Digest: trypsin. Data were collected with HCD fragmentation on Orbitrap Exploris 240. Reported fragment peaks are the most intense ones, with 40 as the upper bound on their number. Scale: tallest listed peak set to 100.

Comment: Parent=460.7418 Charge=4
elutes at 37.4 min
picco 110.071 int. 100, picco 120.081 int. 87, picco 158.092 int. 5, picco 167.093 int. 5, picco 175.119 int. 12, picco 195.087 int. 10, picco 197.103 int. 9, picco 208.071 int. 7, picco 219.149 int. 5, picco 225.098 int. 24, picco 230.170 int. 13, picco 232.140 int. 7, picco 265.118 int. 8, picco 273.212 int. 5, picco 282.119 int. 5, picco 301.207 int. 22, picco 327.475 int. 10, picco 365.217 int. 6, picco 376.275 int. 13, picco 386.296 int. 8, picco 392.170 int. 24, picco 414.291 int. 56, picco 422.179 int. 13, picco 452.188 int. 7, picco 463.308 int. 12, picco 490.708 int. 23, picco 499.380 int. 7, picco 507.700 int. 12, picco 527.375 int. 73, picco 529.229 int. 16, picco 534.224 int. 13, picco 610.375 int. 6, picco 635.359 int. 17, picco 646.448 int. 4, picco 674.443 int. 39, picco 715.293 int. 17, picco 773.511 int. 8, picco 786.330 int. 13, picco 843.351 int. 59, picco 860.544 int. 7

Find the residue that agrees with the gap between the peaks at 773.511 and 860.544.
The gap equals 87.033 and corresponds to serine (S), which has a residue mass of 87.032.

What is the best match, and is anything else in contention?
(tmt)-ALIFVSHGAGEHC(cam)GR, high, 99%

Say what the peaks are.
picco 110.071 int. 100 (Imm-H), picco 120.081 int. 87 (Imm-F), picco 158.092 int. 5 (y1-NH3), picco 167.093 int. 5 (internal HG-CO), picco 175.119 int. 12 (y1), picco 195.087 int. 10 (internal HG), picco 197.103 int. 9 (internal SH-CO), picco 208.071 int. 7 (?), picco 219.149 int. 5 (?), picco 225.098 int. 24 (internal SH), picco 230.170 int. 13 (tag ion), picco 232.140 int. 7 (y2), picco 265.118 int. 8 (y4 2+), picco 273.212 int. 5 (a1), picco 282.119 int. 5 (internal SHG), picco 301.207 int. 22 (b1), picco 327.475 int. 10 (y9 3+), picco 365.217 int. 6 (?), picco 376.275 int. 13 (?), picco 386.296 int. 8 (a2), picco 392.170 int. 24 (y3), picco 414.291 int. 56 (b2), picco 422.179 int. 13 (y8 2+), picco 452.188 int. 7 (?), picco 463.308 int. 12 (?), picco 490.708 int. 23 (y9 2+), picco 499.380 int. 7 (a3), picco 507.700 int. 12 (?), picco 527.375 int. 73 (b3), picco 529.229 int. 16 (y4), picco 534.224 int. 13 (y10 2+), picco 610.375 int. 6 (?), picco 635.359 int. 17 (?), picco 646.448 int. 4 (a4), picco 674.443 int. 39 (b4), picco 715.293 int. 17 (y6), picco 773.511 int. 8 (b5), picco 786.330 int. 13 (y7), picco 843.351 int. 59 (y8), picco 860.544 int. 7 (b6)

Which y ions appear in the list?
y1, y2, y3, y4, y6, y7, y8, y9 and y10.

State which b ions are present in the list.
b1, b2, b3, b4, b5 and b6.